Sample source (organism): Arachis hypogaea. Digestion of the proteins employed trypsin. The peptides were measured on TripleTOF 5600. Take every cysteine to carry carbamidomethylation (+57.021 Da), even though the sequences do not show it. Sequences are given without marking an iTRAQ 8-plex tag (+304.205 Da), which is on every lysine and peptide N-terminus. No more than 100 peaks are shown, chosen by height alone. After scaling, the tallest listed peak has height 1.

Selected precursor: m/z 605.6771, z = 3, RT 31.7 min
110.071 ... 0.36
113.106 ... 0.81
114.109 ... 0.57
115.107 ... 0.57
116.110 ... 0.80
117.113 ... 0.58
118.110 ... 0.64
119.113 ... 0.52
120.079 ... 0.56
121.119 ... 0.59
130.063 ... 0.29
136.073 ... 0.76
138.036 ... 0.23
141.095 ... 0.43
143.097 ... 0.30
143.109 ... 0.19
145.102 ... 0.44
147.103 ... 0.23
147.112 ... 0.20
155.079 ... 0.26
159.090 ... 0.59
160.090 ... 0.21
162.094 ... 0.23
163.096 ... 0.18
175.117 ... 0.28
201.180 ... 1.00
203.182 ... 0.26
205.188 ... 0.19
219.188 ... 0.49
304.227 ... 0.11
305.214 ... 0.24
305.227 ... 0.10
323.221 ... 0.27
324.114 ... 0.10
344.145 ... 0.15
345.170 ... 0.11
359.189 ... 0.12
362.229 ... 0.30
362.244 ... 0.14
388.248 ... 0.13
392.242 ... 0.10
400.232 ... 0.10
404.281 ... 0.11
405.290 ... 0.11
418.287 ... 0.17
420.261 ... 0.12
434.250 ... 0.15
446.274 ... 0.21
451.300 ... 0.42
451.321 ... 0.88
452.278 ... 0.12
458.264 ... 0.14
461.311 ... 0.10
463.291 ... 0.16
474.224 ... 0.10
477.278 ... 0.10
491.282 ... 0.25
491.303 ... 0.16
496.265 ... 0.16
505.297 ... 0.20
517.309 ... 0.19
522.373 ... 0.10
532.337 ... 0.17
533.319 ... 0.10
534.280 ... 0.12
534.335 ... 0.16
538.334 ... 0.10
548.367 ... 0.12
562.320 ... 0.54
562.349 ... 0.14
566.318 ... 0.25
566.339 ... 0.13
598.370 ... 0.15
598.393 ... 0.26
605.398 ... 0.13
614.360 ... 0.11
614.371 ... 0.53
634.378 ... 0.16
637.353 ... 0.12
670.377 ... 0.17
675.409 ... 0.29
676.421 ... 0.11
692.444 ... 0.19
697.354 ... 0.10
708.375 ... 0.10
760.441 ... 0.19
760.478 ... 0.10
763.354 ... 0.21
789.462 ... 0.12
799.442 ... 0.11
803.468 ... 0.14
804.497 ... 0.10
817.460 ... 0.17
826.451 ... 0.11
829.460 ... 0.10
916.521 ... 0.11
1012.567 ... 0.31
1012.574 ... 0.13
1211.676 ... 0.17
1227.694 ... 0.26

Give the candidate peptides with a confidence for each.
WALQPPGYFK (near certain)

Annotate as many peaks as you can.
451.321 [y1] | 458.264 [y5(2+)] | 1012.574 [y6] | 675.409 [b3] | 803.468 [b4] | 463.291 [a1] | 534.335 [a2] | 136.073 [Y immonium] | 159.090 [W immonium] | 305.214 [intact tag] | 113.106 [reporter ion] | 114.109 [reporter ion] | 115.107 [reporter ion] | 116.110 [reporter ion] | 117.113 [reporter ion] | 118.110 [reporter ion] | 119.113 [reporter ion] | 121.119 [reporter ion]

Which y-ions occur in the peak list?
y1, y5 and y6.

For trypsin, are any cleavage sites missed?
Missed sites: 0.